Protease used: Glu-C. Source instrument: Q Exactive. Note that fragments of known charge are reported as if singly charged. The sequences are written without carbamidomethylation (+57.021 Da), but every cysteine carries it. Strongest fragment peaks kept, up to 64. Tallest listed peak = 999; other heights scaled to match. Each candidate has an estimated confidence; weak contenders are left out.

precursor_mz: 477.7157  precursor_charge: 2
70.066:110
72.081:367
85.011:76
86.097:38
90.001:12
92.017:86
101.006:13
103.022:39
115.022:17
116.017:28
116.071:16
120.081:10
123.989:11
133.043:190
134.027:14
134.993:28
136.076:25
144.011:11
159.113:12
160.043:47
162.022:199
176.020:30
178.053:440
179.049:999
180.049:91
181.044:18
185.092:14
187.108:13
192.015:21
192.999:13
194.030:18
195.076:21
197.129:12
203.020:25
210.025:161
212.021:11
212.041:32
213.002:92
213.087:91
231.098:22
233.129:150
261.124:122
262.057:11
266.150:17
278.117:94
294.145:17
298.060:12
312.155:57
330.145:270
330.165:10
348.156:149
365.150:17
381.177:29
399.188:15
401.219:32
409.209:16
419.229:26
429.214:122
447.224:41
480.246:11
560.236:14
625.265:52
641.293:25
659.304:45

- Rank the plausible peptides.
  ETVPYSVC (confidence 99%)

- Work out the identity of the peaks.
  [(70.066, "imm(P)"), (72.081, "imm(V)"), (133.043, "imm(C(cam))"), (136.076, "imm(Y)"), (179.049, "y1"), (180.049, "y1 M+1"), (213.087, "b2-H2O"), (231.098, "b2"), (278.117, "y2"), (312.155, "b3-H2O"), (330.145, "int PYS-H2O"), (330.165, "b3"), (348.156, "int PYS"), (365.150, "y3"), (409.209, "b4-H2O"), (447.224, "int VPYS"), (625.265, "y5"), (659.304, "b6-H2O")]

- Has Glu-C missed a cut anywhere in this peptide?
  Uncut after E1; total 1.